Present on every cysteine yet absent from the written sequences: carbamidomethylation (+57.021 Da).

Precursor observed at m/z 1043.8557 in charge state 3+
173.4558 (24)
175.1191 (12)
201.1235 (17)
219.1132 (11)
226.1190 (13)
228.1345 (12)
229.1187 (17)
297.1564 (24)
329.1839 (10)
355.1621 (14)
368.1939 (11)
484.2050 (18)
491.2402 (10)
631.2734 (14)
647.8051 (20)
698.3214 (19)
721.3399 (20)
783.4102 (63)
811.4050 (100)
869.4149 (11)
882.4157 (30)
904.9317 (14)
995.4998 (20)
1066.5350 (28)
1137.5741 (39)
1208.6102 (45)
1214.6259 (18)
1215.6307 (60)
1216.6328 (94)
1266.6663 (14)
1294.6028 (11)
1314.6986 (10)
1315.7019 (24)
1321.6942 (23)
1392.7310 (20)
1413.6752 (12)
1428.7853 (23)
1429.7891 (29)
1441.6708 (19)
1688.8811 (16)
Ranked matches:
  RFCPHIPQEEFPAQALAAAIYVECGVR 99%
Modified residues: only the fixed ones; Precursor mass error: +4.1 ppm; Precursor neutral mass: 3128.545 Da; Residues whose order the peaks leave open: R1-H5, P7-E10, P12-Q14, Y21-E23, C24-V26
Assignments:
m/z 175.12: y1
m/z 491.24: y4
m/z 882.42: y7
m/z 995.50: y8
m/z 1066.54: y9
m/z 1137.57: y10
m/z 1208.61: y11
m/z 1321.69: y12
m/z 1392.73: y13
m/z 1688.88: y16
m/z 698.32: b5
m/z 811.41: b6
m/z 1294.60: b10
m/z 647.81: b10^2
m/z 1441.67: b11
m/z 721.34: b11^2
m/z 869.41: b14^2
m/z 904.93: b15^2
m/z 783.41: a6
m/z 1413.68: a11
m/z 201.12: internal-VE-28
m/z 226.12: internal-PQ
m/z 229.12: internal-VE
m/z 297.16: internal-PAQ
m/z 355.16: internal-PQE
m/z 368.19: internal-PAQA
m/z 484.21: internal-PQEE
m/z 631.27: internal-PQEEF

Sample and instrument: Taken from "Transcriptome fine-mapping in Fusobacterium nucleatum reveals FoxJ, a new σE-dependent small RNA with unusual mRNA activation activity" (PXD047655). The sample comes from Fusobacterium nucleatum subsp. nucleatum ATCC 23726. Sample details: strain: ATCC 23726; material: cells; genome: NZ_CP028109.1. Peptides were generated by digestion with trypsin. Fragmentation was carried out by HCD, with Orbitrap Fusion as the instrument.